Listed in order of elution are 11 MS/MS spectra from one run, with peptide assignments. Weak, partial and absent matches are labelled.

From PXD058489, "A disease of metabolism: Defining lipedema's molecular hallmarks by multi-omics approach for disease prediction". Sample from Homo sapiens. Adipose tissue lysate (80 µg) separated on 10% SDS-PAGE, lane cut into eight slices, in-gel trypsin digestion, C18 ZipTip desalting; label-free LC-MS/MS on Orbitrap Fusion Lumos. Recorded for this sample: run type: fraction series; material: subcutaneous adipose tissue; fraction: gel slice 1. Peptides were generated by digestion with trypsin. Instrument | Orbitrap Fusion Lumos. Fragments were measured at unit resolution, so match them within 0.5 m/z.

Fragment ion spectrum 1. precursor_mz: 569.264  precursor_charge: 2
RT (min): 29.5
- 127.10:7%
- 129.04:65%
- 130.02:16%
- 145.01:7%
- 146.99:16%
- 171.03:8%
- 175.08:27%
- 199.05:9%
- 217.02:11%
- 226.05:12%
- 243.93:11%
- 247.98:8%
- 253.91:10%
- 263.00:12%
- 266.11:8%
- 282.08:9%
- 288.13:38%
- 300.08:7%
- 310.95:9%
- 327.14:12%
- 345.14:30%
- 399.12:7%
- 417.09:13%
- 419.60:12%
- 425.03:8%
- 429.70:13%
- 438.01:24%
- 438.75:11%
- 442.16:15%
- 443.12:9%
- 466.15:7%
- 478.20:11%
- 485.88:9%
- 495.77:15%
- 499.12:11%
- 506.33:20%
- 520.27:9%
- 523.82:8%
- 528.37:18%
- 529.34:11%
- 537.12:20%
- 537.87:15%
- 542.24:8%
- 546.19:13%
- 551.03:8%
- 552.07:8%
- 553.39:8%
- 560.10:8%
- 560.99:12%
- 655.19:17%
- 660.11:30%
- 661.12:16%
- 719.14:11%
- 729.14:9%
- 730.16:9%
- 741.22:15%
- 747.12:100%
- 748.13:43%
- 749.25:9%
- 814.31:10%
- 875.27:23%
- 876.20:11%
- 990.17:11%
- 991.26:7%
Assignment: M(+15.99)DKSNEELR, 0.99
Calculated monoisotopic mass: 1136.5132 Da
Matched intensity: 40%
Taxon: Homo sapiens
Peak identities: 175.08 y1 | 263.00 b2 | 288.13 y2 | 399.12 y3-H2O | 417.09 y3 | 478.20 b4 | 495.77 y8++ | 546.19 y4 | 560.10 parent-H2O++ | 660.11 y5 | 661.12 y5 isotope | 730.16 y6-NH3 | 747.12 y6 | 748.13 y6 isotope | 875.27 y7 | 876.20 y7 isotope | 990.17 y8 | 991.26 y8 isotope

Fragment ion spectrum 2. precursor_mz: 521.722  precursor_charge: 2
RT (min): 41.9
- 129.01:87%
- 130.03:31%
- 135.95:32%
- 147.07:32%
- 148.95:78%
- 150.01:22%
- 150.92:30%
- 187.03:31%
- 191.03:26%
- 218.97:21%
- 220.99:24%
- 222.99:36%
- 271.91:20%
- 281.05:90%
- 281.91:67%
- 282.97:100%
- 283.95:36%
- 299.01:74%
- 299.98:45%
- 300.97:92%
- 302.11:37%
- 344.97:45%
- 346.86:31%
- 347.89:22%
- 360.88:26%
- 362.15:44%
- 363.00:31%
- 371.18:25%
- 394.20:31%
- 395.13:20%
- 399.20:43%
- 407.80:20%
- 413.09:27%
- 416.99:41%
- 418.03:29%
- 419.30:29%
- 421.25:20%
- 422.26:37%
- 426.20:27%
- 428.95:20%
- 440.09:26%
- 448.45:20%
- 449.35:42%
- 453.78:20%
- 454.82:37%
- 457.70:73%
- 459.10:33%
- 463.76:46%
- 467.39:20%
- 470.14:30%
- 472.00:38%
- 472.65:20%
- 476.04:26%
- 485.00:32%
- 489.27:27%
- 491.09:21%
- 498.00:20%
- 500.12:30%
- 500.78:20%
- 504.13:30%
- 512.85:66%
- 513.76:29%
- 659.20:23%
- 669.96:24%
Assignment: QM(+15.99)TSDSTEK, 0.90
Calculated monoisotopic mass: 1041.4285 Da
Matched intensity: 2%
Taxon: Homo sapiens
Peak identities: 463.76 y4 or b4

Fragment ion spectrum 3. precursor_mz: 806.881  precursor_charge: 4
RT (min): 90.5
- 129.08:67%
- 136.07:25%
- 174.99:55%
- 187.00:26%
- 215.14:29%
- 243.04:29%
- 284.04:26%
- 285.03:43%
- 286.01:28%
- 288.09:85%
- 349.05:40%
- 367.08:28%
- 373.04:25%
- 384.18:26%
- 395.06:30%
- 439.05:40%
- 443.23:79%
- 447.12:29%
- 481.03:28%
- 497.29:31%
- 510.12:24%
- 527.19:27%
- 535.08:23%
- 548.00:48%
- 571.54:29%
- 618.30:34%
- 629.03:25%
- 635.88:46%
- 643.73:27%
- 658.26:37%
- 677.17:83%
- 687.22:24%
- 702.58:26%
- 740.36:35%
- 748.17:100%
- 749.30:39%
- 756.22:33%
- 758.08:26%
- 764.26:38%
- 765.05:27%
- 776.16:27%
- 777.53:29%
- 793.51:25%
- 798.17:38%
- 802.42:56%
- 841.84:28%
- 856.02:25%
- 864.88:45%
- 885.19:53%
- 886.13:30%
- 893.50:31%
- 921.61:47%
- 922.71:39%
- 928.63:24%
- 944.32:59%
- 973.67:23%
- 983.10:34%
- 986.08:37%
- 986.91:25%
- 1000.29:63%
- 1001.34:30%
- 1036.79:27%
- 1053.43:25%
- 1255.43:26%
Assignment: EAGHGTTKEEITKDAEGLDEIDHAEMELR, 0.90
Calculated monoisotopic mass: 3223.4939 Da
Matched intensity: 45%
Taxon: Homo sapiens
Peak identities: 174.99 y1 | 288.09 y2 | 367.08 a4 | 395.06 b4 | 443.23 y7++ | 535.08 b6-H2O | 548.00 y4 | 677.17 y5 | 740.36 b14-H2O++ | 748.17 y6 | 764.26 b8-H2O or y13++ | 802.42 parent-H2O++++ | 864.88 y15++ | 885.19 y7 | 886.13 y7 isotope | 921.61 y16++ | 944.32 y25+++ | 986.08 y17++ | 1000.29 y8 | 1001.34 y8 isotope | 1036.79 y18++

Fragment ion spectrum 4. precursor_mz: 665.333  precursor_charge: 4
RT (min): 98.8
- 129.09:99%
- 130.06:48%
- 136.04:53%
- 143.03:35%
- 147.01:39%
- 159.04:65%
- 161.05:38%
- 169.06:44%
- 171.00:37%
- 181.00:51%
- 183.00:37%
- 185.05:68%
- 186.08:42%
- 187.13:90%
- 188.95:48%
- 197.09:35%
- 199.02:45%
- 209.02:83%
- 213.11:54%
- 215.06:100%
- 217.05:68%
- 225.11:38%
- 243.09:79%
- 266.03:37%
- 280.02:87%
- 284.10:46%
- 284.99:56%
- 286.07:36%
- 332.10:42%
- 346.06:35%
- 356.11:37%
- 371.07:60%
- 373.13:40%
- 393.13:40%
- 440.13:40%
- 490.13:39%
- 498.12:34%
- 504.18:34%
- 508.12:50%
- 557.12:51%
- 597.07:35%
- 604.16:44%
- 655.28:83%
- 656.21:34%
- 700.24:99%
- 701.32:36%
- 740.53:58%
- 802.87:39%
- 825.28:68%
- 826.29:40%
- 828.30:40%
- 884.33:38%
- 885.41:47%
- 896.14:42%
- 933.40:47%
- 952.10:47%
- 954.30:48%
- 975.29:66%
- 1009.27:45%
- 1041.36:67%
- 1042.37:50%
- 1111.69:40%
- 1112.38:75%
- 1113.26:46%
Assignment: EPVLTSEDYGKDLVASEGLFHSHK, 0.99
Calculated monoisotopic mass: 2657.2973 Da
Matched intensity: 27%
Taxon: Homo sapiens
Peak identities: 136.04 immonium Y | 147.01 y1 | 199.02 a2 | 266.03 y2-H2O | 284.10 y2 | 371.07 y3 | 508.12 y4 | 655.28 y5 | 656.21 y5 isotope | 825.28 y7 | 826.29 y7 isotope | 952.10 y17++ | 954.30 y8 | 1041.36 y9 | 1042.37 y9 isotope | 1112.38 y10 | 1113.26 y10 isotope

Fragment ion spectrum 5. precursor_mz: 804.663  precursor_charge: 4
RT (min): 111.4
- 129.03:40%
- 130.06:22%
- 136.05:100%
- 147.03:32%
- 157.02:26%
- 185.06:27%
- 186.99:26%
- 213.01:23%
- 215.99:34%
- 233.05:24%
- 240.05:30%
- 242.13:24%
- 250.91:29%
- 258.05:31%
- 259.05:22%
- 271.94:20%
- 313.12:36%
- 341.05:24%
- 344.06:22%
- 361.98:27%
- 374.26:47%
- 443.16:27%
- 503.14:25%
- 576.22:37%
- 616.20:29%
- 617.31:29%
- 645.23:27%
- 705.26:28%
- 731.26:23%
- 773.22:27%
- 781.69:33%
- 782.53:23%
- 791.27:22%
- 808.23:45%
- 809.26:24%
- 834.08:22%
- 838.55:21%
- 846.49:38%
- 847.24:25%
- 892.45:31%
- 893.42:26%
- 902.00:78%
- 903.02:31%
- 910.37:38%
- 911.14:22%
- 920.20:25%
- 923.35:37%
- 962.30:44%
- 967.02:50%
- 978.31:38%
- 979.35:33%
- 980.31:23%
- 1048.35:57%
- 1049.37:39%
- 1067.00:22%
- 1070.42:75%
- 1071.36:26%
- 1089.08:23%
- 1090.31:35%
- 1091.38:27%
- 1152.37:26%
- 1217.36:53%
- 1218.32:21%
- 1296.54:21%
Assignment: IGITNYEEYSLIQETIEEKKEEGTGTLK, 0.99
Calculated monoisotopic mass: 3214.6133 Da
Matched intensity: 36%
Taxon: Homo sapiens
Peak identities: 129.03 y1-H2O | 136.05 immonium Y | 147.03 y1 | 242.13 y2-H2O | 344.06 y3-NH3 | 576.22 y6 | 645.23 b6-NH3 or y17+++ | 705.26 y7 | 731.26 y13++ | 781.69 y14++ | 791.27 b7 | 834.08 y8 | 846.49 y15++ | 910.37 y16++ | 920.20 b8 | 962.30 y9 | 967.02 y17++ | 978.31 y25+++ | 1067.00 y19++ | 1090.31 y10 | 1091.38 y10 isotope | 1152.37 b10-H2O

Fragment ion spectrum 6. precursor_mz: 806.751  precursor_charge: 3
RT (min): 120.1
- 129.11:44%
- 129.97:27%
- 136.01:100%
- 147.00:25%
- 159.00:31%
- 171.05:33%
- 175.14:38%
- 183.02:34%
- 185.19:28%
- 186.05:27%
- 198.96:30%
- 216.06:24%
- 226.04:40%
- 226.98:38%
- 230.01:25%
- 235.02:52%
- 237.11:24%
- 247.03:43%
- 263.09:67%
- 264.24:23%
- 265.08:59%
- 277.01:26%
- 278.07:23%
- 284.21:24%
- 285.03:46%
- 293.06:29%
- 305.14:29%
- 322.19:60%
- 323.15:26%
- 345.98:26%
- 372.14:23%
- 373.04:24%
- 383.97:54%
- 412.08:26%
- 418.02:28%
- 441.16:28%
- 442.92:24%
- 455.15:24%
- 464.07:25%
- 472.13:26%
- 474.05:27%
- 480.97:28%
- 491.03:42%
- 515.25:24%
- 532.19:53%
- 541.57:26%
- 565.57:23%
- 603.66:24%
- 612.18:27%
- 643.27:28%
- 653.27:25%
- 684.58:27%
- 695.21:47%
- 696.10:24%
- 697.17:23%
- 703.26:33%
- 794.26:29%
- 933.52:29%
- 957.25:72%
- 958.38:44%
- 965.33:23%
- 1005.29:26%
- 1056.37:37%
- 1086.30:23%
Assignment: EYMGLAIKNDNLVYVYNLGTK, 0.99
Calculated monoisotopic mass: 2417.2301 Da
Matched intensity: 31%
Taxon: Homo sapiens
Peak identities: 136.01 immonium Y | 147.00 y1 | 230.01 y2-H2O | 265.08 a2 | 293.06 b2 | 305.14 y3 | 418.02 y4 | 480.97 b4 | 515.25 y5-NH3 | 532.19 y5 | 695.21 y6 | 696.10 y6 isotope | 794.26 y7 | 957.25 y8 | 958.38 y8 isotope | 1056.37 y9 | 1086.30 b19++

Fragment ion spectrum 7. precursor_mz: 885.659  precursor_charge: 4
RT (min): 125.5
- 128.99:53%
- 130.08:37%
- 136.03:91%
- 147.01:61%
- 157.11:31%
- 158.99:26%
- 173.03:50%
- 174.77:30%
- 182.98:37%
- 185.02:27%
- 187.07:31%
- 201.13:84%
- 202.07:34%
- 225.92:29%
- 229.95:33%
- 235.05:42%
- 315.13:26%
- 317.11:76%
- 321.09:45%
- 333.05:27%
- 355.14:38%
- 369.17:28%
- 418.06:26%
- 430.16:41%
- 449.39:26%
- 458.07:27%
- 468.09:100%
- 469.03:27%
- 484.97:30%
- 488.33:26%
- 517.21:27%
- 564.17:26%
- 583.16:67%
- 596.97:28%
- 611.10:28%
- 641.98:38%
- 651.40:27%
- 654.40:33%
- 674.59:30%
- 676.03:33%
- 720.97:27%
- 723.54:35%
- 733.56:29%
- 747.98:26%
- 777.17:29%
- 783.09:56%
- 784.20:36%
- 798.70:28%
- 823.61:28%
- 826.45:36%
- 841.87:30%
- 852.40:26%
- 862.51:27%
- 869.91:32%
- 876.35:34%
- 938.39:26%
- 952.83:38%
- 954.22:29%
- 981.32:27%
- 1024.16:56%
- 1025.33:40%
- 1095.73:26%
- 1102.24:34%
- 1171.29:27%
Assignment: LSNDMMGSYAEM(+15.99)KFDHTNSLNIAGLSLDFSSK, 0.40; LSNDMM(+15.99)GSYAEMKFDHTNSLNIAGLSLDFSSK, 0.30; LSNDM(+15.99)MGSYAEMKFDHTNSLNIAGLSLDFSSK, 0.15
Too few site-determining ions to place the modification firmly.
Taxon: Homo sapiens
Peak identities under the best match: 128.99 y1-H2O | 136.03 immonium Y | 147.01 y1 | 173.03 a2 | 201.13 b2 | 315.13 b3 | 321.09 y3 | 430.16 b4 | 468.09 y4 | 469.03 y4 isotope | 583.16 y5 | 783.09 y7 | 784.20 y7 isotope | 981.32 b9-H2O | 1171.29 y21++ or a11

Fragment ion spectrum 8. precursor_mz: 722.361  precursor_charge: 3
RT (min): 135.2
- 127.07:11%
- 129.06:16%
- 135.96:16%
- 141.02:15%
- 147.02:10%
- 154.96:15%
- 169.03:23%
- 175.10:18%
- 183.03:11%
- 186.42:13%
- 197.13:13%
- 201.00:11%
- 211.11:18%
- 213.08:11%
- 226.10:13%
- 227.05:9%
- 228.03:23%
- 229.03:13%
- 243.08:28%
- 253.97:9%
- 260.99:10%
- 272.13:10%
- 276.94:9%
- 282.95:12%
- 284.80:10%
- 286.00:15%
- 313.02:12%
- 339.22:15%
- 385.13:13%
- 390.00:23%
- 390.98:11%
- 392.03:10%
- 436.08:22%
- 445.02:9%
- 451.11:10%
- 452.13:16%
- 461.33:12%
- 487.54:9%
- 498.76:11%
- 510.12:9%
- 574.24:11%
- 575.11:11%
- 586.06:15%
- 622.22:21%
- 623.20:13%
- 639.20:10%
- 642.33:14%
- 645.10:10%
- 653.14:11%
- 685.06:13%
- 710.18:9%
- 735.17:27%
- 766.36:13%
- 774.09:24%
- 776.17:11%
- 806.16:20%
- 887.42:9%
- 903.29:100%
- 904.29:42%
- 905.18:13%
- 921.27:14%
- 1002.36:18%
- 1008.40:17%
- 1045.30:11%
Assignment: LEM(+15.99)PSSLM(+15.99)LEVPALADFNR, 0.99
Calculated monoisotopic mass: 2164.0544 Da
Matched intensity: 37%
Taxon: Homo sapiens
Peak identities: 175.10 y1 | 243.08 b2 | 390.00 b3 | 436.08 y3 | 574.24 b5 | 622.22 y5 | 735.17 y6 | 774.09 b7 | 806.16 y7 | 903.29 y8 | 904.29 y8 isotope | 921.27 b8 | 1002.36 y9

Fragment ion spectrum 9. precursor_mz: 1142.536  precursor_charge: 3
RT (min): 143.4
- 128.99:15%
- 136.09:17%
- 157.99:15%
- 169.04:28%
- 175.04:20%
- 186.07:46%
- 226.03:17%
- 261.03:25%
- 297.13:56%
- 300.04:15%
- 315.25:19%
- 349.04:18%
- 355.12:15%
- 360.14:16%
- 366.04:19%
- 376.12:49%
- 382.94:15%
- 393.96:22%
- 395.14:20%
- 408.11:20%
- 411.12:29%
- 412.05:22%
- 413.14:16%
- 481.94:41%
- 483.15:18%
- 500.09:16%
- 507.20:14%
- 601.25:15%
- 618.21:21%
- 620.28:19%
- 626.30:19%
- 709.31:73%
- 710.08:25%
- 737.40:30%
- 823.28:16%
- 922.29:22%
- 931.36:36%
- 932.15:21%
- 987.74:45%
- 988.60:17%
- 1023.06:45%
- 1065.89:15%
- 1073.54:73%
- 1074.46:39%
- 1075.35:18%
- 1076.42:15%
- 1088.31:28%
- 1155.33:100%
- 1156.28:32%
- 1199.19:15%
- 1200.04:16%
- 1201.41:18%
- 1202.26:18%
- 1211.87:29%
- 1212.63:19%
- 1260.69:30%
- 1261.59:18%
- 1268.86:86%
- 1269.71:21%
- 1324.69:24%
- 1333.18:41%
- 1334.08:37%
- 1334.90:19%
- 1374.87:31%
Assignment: EGQNANM(+15.99)ENLYTALQSIDRGEIVNMLEGSGR, 0.99
Calculated monoisotopic mass: 3424.5987 Da
Matched intensity: 49%
Taxon: Homo sapiens
Peak identities: 136.09 immonium Y | 157.99 y1-NH3 or b3++ | 169.04 b2-H2O | 175.04 y1 | 297.13 b3-H2O | 315.25 b3 | 376.12 y4 | 411.12 b4-H2O | 481.94 y9++ | 500.09 b5 | 601.25 y6-NH3 | 618.21 y6 | 709.31 y13++ | 823.28 y15++ | 931.36 y17++ | 987.74 y18++ | 1023.06 y19++ | 1073.54 y20++ | 1155.33 y21++ | 1211.87 y22++ | 1268.86 y23++ | 1333.18 y24++

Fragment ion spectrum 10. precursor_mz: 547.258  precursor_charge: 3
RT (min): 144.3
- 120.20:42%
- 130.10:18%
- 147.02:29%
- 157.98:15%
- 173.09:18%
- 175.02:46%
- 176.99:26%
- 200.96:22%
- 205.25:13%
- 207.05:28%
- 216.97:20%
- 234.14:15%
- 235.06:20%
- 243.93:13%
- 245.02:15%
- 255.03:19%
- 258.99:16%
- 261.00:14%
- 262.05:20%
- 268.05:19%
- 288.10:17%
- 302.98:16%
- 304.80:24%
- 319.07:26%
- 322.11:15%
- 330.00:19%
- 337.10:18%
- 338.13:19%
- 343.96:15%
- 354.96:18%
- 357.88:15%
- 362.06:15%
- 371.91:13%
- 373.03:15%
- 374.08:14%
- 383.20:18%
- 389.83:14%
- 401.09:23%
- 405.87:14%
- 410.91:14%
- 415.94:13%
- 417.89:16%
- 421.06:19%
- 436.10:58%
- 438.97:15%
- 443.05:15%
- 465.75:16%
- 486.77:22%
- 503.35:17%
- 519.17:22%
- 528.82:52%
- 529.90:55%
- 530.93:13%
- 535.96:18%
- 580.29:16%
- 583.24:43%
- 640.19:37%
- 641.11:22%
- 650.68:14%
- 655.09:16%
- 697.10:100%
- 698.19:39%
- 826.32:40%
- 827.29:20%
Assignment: ISFFDGFEGGFNFR, 0.99
Calculated monoisotopic mass: 1638.7467 Da
Matched intensity: 30%
Taxon: Homo sapiens
Peak identities: 157.98 y1-NH3 | 175.02 y1 | 200.96 b2 | 322.11 y2 | 436.10 y3 | 583.24 y4 | 640.19 y5 | 697.10 y6 | 698.19 y6 isotope | 826.32 y7 | 827.29 y7 isotope

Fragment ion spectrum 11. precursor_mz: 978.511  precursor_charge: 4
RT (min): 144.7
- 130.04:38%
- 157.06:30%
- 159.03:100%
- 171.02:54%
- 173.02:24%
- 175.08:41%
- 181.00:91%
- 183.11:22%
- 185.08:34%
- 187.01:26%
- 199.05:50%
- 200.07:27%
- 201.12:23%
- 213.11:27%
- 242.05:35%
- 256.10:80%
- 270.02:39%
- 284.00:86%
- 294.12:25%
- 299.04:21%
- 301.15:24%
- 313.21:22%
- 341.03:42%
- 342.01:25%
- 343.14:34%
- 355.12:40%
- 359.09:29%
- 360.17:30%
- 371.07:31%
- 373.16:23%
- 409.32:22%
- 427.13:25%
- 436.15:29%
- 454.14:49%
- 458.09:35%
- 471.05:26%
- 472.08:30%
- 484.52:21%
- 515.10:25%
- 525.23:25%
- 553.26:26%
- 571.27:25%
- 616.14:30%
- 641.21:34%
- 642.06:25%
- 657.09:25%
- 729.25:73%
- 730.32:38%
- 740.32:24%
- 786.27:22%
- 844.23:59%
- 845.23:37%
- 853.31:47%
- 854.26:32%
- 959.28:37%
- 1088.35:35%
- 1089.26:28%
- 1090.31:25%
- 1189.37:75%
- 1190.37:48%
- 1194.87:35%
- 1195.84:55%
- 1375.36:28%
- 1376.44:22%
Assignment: IASTVVAQTLQVPTLPWSGSGLTVEWTEDDLQQGKR, 0.90
Calculated monoisotopic mass: 3910.0112 Da
Matched intensity: 43%
Taxon: Homo sapiens
Peak identities: 157.06 a2 | 159.03 immonium W | 175.08 y1 | 185.08 b2 | 187.01 b4++ | 360.17 y3 | 373.16 b4 | 436.15 b9++ | 454.14 b5-H2O | 471.05 y4-NH3 or y8-H2O++ | 472.08 b5 | 553.26 b6-H2O | 571.27 b6 | 616.14 y5 | 729.25 y6 | 730.32 y6 isotope | 844.23 y7 | 845.23 y7 isotope | 959.28 y8 | 1088.35 y9 | 1089.26 y9 isotope | 1189.37 y10 | 1190.37 y10 isotope | 1194.87 y21++ | 1375.36 y11 | 1376.44 y11 isotope